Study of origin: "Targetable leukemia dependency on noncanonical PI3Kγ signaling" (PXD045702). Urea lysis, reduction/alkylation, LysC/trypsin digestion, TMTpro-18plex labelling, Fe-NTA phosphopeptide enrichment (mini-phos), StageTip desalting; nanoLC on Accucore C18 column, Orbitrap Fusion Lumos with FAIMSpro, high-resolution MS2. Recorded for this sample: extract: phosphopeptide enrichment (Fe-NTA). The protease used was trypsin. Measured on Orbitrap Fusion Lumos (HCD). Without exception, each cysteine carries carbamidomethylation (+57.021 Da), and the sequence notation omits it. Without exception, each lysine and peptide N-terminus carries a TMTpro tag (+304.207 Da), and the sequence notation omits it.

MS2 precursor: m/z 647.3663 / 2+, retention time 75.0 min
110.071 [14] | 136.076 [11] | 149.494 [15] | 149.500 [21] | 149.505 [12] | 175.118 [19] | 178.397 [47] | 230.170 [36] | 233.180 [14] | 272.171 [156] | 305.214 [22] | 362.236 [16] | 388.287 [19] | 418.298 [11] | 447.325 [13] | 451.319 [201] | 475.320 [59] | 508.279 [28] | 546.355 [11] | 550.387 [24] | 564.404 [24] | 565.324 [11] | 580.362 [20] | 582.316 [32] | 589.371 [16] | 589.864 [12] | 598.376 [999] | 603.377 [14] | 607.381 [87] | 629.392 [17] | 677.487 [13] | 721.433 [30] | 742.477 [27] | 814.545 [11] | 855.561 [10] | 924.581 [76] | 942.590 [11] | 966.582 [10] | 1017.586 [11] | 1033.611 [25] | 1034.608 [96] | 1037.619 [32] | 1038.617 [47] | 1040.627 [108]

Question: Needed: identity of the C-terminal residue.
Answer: Arginine, i.e. R.

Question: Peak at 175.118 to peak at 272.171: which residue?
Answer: The difference is 97.053, which corresponds to proline (P), residue mass 97.053.

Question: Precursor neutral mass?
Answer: The expression (m/z − 1.00728) × 2 evaluates to 1292.718 Da.

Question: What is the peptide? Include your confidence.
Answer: GLPGLLS[+79.9663]PR
Match confidence: 0.99
Lower-ranked matches: none

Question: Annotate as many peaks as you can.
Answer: 175.118 y1; 272.171 y2; 305.214 whole tag; 362.236 b1; 447.325 a2; 475.320 b2; 598.376 prec-H3PO4²⁺; 629.392 b4; 721.433 y7-H3PO4; 742.477 b5; 855.561 b6; 924.581 b7-H3PO4